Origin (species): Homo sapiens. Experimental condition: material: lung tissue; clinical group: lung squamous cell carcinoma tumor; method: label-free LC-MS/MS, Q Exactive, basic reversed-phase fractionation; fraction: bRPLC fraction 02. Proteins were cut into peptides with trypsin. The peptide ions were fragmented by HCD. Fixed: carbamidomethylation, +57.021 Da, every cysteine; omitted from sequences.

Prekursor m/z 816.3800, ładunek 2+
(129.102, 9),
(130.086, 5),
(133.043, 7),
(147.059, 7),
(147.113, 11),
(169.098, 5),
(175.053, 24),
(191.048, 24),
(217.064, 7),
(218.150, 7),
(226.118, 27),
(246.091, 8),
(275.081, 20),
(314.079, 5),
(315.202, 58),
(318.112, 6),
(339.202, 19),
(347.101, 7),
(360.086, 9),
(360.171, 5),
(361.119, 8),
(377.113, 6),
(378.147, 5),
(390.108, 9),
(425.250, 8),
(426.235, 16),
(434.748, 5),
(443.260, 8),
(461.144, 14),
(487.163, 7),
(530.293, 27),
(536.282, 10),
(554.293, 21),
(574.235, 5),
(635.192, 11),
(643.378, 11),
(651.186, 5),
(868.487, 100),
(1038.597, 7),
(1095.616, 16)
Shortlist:
  (+43.01)-M(+15.99)ADCGGLPQISQPAK (confident)
Chemical formula: C66H110N20O24S2; Precursor mass error: +0.7 ppm; Precursor neutral mass: 1630.745 Da
Peak assignments:
868.487  y8
315.202  y3
226.118  int PQ
530.293  y5
191.048  b1
554.293  int PQISQ
275.081  int CGG
339.202  int LPQ
426.235  y4-NH3
1095.616  y11
147.113  y1
643.378  y6
129.102  y1-H2O
390.108  int DCGG
443.260  y4
425.250  y4-H2O
218.150  y2
347.101  int ADC
1038.597  y10
133.043  immonium C(cam)
377.113  b3
130.086  y1-NH3
651.186  b6
169.098  int PA
434.748  y8++